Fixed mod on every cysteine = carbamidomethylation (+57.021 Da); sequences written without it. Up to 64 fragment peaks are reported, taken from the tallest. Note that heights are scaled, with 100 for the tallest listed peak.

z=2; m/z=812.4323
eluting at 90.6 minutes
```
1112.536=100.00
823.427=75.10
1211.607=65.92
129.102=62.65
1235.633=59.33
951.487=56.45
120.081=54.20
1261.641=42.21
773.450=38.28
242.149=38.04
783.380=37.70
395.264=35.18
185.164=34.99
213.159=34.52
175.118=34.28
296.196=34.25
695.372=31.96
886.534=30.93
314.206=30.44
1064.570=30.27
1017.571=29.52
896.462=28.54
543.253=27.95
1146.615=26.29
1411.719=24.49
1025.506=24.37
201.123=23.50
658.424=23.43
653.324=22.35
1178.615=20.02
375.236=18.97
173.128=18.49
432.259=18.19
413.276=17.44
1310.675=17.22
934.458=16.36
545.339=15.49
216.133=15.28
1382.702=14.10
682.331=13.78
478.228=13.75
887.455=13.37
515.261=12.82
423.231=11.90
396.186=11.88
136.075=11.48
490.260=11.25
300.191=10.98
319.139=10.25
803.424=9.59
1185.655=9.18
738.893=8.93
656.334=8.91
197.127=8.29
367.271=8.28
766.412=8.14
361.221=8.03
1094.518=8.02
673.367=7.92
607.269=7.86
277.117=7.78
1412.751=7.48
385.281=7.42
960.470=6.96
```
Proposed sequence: AGLFGNLQGLYDTVR (firm)
Modifications: none; Molecular formula: C73H114N20O22; Intensity explained: 34%; Backbone bonds with an ion: 11 of 14; Protein match: Nucleoid-associated protein (AXG93_2752s1560, A0A176VUT9); Protein positions: 166-180; Organism: Marchantia polymorpha; Observed mass: 1622.850 Da
Fragment assignments:
immonium F 120.081
immonium Y 136.075
y1 175.118
b3 242.149
int FGN 319.139
y3 375.236
y4 490.260
b6-NH3 543.253
y5 653.324
b7-NH3 656.334
b7 673.367
y6 766.412
parent-H2O++ 803.424
y7 823.427
y8-NH3 934.458
y8 951.487
y9 1064.570
y10 1178.615
y11 1235.633
y12 1382.702

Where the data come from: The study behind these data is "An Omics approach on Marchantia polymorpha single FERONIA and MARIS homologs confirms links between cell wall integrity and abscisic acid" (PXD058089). The sample material stems from Marchantia polymorpha. Digested with trypsin. Instrument: Q Exactive Plus; fragmentation: HCD.